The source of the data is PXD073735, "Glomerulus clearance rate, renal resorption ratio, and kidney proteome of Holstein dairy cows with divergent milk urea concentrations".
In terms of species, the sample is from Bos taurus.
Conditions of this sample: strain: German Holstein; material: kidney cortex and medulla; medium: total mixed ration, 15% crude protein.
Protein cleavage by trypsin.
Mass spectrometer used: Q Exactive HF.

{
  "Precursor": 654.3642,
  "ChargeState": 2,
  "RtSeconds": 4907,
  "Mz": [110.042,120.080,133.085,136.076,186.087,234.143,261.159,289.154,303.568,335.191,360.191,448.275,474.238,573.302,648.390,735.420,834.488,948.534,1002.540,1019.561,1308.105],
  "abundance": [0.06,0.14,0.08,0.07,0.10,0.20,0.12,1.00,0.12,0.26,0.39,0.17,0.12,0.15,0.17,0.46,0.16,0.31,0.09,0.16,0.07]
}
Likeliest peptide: [+27.9949]-FLANVSTVLTSK
Confidence: 90%
Elemental formula: C59H98N14O19
Calculated monoisotopic mass: 1306.7133 Da
Intensity explained: 91%
Cleavages seen: 8 of 11
Observed mass: 1306.714 Da
Explained peaks: b2 (289.154), y7 (735.420), b3 (360.191), y9 (948.534), y3 (335.191), y2 (234.143), y4 (448.275), y6 (648.390), y8 (834.488), y10 (1019.561), b5 (573.302), imm(F) (120.080), a2 (261.159), b4 (474.238), int. AN (186.087), y10-17 (1002.540)